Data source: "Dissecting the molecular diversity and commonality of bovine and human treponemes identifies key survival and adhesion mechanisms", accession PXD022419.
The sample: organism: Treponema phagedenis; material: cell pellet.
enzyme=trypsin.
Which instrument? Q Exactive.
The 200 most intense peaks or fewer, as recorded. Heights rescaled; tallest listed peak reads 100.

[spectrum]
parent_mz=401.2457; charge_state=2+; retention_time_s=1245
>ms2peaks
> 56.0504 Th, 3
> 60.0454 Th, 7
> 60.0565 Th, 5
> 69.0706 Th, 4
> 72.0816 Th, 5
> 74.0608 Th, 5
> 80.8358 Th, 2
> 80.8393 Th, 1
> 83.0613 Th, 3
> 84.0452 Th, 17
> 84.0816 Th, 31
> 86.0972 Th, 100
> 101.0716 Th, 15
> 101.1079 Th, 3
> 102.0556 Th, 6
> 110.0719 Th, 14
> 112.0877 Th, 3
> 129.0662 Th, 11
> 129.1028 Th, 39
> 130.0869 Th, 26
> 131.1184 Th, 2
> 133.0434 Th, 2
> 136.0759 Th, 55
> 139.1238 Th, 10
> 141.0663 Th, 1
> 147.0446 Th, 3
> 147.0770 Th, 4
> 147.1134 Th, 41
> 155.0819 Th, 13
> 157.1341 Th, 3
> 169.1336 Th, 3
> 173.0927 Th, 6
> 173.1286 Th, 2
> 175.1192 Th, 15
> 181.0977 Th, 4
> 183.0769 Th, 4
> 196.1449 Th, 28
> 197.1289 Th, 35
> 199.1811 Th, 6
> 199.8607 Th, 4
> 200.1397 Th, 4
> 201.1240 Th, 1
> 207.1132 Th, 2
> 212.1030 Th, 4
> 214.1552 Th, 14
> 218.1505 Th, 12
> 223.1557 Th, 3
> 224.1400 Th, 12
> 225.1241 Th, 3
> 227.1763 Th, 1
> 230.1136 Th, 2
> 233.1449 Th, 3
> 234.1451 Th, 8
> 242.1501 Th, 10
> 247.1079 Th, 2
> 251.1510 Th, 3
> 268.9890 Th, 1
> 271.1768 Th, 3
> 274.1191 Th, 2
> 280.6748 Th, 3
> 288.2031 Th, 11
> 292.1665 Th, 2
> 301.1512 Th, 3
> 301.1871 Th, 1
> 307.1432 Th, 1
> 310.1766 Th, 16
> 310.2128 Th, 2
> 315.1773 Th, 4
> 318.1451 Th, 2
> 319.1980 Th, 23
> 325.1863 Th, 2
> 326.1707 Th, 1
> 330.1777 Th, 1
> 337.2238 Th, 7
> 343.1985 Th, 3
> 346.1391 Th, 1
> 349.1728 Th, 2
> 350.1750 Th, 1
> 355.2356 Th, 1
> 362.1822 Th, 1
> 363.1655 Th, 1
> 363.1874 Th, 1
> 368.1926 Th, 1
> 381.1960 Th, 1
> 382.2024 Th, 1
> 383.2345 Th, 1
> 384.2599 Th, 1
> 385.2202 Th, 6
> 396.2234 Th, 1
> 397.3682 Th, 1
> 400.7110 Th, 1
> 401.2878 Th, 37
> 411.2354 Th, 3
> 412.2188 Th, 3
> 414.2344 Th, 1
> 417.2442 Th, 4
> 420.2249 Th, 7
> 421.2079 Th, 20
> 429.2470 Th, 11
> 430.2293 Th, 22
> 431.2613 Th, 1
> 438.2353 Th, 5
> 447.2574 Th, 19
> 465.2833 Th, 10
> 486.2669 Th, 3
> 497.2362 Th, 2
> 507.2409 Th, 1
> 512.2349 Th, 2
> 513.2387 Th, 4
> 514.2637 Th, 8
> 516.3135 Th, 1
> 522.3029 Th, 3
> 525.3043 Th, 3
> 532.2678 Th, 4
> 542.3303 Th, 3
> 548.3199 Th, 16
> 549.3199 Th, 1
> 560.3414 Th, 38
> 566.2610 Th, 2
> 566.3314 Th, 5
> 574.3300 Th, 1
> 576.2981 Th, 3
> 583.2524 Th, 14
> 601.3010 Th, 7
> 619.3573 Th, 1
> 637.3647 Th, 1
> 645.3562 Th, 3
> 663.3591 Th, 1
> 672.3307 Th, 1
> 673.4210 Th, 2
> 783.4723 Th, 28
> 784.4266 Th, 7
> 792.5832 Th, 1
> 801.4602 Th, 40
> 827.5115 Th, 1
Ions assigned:
- 147.1134: y1
- 218.1505: y2
- 319.1980: y3
- 447.2574: y4
- 560.3414: y5
- 280.6748: y5++
- 673.4210: y6
- 242.1501: b2
- 355.2356: b3
- 129.1028: y1-H2O
- 130.0869: y1-NH3
- 200.1397: y2-H2O
- 201.1240: y2-NH3
- 301.1871: y3-H2O
- 429.2470: y4-H2O
- 430.2293: y4-NH3
- 542.3303: y5-H2O
- 224.1400: b2-H2O
- 225.1241: b2-NH3
- 337.2238: b3-H2O
- 465.2833: b4-H2O
- 566.3314: b5-H2O
- 637.3647: b6-H2O
- 101.0716: a1
- 214.1552: a2
- 301.1512: int QTA
- 325.1863: int IQT-H2O
- 343.1985: int IQT
- 414.2344: int IQTA
- 74.0608: imm T
- 84.0452: imm Q-NH3
- 84.0816: imm K-NH3
- 86.0972: imm L/I
- 101.1079: imm K
ID: QIIQTAK
Confidence in the match: high, 99%
Theoretical neutral mass: 800.4756 Da | Precursor error: +1.6 ppm | Intensity explained: 45% | Bonds covered: 6 of 6 | Protein: V-type ATP synthase subunit E (atpE, A0A0B7GQ60) | Residues: 48-54 | Order not shown by the fragments: none